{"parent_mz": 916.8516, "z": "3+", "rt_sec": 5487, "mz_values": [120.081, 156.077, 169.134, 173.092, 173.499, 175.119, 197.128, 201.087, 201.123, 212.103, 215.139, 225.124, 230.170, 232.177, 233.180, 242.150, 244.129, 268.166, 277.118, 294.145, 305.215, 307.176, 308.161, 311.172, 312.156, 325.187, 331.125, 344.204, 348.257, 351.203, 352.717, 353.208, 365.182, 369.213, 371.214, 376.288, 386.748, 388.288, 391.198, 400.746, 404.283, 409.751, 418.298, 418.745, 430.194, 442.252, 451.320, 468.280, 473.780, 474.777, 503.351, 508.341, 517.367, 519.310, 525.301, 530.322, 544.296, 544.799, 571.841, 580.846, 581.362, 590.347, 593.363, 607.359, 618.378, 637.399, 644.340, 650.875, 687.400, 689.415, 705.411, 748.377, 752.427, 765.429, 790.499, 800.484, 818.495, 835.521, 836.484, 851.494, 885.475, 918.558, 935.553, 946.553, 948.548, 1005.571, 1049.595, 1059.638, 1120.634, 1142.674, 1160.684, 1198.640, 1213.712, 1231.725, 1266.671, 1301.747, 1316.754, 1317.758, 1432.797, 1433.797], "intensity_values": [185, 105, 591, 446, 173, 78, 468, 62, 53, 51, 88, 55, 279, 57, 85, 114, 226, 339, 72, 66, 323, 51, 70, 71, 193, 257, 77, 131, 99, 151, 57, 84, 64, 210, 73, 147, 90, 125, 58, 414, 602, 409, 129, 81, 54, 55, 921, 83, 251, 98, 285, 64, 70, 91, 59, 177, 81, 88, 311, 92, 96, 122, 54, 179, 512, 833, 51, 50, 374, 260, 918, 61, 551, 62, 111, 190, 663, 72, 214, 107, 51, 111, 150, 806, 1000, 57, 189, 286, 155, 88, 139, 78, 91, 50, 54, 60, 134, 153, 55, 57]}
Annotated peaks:
451.320,y1
637.399,y2
752.427,y3
851.494,y4
948.548,y5
474.777,y5^2
1049.595,y6
525.301,y6^2
1120.634,y7
1316.754,y9
404.283,b1
503.351,b2
618.378,b3
705.411,b4
818.495,b5
946.553,b6
1059.638,b7
1160.684,b8
1231.725,b9
1432.797,b11
687.400,b4-H2O
800.484,b5-H2O
1142.674,b8-H2O
1213.712,b9-H2O
376.288,a1
790.499,a5
918.558,a6
169.134,internal PV-CO
173.092,internal TA
197.128,internal PV
201.123,internal SL
212.103,internal NP
215.139,internal LT
242.150,internal LQ
268.166,internal PVA
311.172,internal NPV
312.156,internal PVD
369.213,internal PVAT
305.215,intact tag
1317.758,y9 13C
1433.797,b11 13C
Peptide call: (+304.21)-VVDSLQLTASNPVATPVDWK(+304.21) (very strong, 99%)
Elemental formula: C112[13C]14H204N26[15N]4O37
Monoisotopic mass: 2747.5355 Da
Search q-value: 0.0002
From protein: Peroxiredoxin-6 (Prdx6, O35244)
Position in protein: 163-182

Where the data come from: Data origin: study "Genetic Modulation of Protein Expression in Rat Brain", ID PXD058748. The sample under study is from Rattus norvegicus. The sample: material: whole brain. The peptides result from digestion with trypsin. The instrument was Orbitrap Fusion, and the fragmentation method was HCD.